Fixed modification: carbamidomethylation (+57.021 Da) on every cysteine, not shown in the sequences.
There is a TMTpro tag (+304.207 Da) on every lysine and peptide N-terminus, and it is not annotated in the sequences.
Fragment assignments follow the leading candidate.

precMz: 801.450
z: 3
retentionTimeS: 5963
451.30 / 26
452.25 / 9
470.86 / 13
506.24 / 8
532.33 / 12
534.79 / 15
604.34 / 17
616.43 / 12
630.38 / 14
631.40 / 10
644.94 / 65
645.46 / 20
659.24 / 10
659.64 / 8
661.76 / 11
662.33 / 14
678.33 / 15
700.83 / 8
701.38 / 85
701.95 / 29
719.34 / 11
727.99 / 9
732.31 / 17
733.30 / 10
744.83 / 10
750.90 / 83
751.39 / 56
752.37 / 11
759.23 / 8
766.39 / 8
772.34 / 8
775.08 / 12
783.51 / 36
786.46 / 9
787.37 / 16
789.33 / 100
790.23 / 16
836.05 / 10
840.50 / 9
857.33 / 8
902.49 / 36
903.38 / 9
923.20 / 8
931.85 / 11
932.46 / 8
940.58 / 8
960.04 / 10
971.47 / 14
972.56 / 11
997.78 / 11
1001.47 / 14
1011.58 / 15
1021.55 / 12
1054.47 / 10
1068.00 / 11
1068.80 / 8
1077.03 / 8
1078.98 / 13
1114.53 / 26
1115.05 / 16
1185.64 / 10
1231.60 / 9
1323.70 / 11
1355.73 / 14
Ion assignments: 604.34: y6; 732.31: y7 +Q; 789.33: y8 +G; 902.49: y9 +L; 1001.47: y10 +V; 1114.53: y11 +L; 940.58: b7; 1011.58: b8 +A; 644.94: b11^2 +GYG; 701.38: b12^2 +L; 750.90: b13^2 +V; 836.05: b15^2 +LG; 772.34: y8-17; 733.30: y7+i; 790.23: y8+i; 903.38: y9+i
Candidates, best first:
#1 LGLAPLAAGYGLVLGQDGEGAR (high)
Theoretical neutral mass: 2401.3290 Da | Bond coverage: 8 of 21 | Source protein: Putative integral membrane protein (KY5_0546, A0A291Q253) | Position in protein: 43-64 | Organism: Streptomyces formicae | Precursor neutral mass: 2401.328 Da | Stretches of unproven order: L1-A7, G9-G11, D17-R22

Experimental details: The sample was prepared from Streptomyces formicae. Sample details: material: whole-cell biomass; medium: SFM agar; time: 5 days growth. Digest: trypsin. The instrument in this experiment was Orbitrap Eclipse; ions were fragmented by CID. Low-resolution MS/MS; allow 0.5 m/z on fragment masses.